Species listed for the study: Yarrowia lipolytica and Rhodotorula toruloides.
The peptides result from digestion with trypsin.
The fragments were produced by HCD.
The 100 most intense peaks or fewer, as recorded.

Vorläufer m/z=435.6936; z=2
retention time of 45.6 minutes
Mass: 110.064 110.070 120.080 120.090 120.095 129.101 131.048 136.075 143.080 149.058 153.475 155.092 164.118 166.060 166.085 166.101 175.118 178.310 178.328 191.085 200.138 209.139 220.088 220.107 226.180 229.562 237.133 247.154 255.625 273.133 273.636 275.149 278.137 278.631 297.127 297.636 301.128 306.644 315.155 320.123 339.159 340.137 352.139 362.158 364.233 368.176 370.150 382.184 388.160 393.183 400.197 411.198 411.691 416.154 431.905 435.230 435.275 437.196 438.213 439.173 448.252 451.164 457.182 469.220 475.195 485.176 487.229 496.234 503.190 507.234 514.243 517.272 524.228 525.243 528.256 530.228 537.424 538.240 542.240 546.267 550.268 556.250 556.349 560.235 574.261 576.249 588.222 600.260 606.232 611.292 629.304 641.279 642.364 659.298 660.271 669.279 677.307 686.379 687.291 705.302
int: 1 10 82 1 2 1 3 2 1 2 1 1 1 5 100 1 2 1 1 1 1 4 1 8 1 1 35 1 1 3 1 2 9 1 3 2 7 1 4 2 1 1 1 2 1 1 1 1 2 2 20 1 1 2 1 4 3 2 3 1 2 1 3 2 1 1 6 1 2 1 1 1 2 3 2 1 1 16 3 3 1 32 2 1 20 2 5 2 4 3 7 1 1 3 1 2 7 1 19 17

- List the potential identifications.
  VHYSSMF
Reliability: 95%

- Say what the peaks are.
  imm(H): 110.070
imm(F): 120.080
imm(Y): 136.075
y1: 166.085
a2: 209.139
b2: 237.133
int. HY-CO: 273.133
b5-H2O^2: 278.631
y2: 297.127
int. HY: 301.128
int. HYS-H2O: 370.150
b3-H2O: 382.184
int. HYS: 388.160
b3: 400.197
b4-H2O: 469.220
int. HYSS: 475.195
b4: 487.229
a5: 546.267
b5-H2O: 556.250
b5: 574.261
a6: 677.307
b6-H2O: 687.291
b6: 705.302

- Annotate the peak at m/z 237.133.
  At m/z 237.133 the ion is b2, which denotes the first 2 residues (VH), charge 1+.

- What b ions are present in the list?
  b2, b3, b4, b5 and b6.

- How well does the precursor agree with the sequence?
  From the calculated m/z, 435.6944, an error of -1.8 ppm follows.